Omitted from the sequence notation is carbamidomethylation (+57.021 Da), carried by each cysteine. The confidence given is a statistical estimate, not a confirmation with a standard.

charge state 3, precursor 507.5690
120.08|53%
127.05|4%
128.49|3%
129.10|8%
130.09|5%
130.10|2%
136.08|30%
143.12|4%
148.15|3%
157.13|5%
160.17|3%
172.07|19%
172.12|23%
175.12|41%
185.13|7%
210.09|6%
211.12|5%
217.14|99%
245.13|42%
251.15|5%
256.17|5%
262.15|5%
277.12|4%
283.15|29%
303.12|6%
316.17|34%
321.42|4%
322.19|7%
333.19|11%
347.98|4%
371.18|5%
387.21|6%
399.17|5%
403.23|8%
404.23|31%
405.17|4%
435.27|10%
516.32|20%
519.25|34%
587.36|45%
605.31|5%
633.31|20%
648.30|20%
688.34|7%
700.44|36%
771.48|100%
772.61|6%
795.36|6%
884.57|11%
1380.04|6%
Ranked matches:
#1 GNMLFYFEDAASR: 99%
Modified residues: none
Theoretical neutral mass: 1519.6766 Da
Matched intensity: 30%
Bond coverage: 9 of 12
Taxon: Homo sapiens
Explained peaks: immonium F = 120.08; immonium Y = 136.08; b2 = 172.07; y1 = 175.12; y2 = 262.15; b3 = 303.12; y3 = 333.19; b4-NH3 = 399.17; y4 = 404.23; y5 = 519.25; y6 = 648.30; y7 = 795.36

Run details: organism=Homo sapiens. Digestion was done with trypsin. Fragmentation method: HCD.